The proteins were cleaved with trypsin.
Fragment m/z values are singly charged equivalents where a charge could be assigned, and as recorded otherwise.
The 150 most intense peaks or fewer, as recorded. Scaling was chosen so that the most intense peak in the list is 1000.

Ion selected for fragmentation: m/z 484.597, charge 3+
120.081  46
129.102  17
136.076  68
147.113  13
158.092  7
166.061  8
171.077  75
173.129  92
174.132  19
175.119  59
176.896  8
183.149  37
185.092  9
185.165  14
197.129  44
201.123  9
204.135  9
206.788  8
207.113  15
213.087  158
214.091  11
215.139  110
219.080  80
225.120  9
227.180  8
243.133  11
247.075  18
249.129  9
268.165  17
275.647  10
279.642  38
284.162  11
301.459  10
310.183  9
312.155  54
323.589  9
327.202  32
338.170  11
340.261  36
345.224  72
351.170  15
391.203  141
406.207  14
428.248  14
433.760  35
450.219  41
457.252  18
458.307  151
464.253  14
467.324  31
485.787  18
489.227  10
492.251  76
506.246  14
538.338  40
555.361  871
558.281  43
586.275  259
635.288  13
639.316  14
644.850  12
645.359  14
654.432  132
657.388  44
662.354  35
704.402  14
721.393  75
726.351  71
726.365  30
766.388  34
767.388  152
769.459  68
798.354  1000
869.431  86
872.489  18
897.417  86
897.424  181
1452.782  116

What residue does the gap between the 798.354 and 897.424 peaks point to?
Observed difference: 99.070. Matching residue: valine (V). Residue mass: 99.068.

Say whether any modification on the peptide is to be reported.
No.

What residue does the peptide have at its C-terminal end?
Arginine, written R.

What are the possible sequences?
YERHPDVPLGIR (99%)

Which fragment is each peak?
798.354,b(6)
555.361,y(5)
586.275,b(4)
897.424,b(7)
213.087,internal PD
458.307,y(4)
654.432,y(6)
869.431,a(7)
345.224,y(3)
769.459,y(7)
136.076,immonium Y
175.119,y(1)
312.155,internal PDV
197.129,internal VP
558.281,a(4)
538.338,y(5)-NH3
433.760,y(8)(2+)
268.165,internal PLG
506.246,internal RHPD
214.091,internal PD iso1
489.227,b(8)-NH3(2+)
185.092,internal PD-CO
158.092,y(1)-NH3

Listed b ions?
b4, b6 and b7.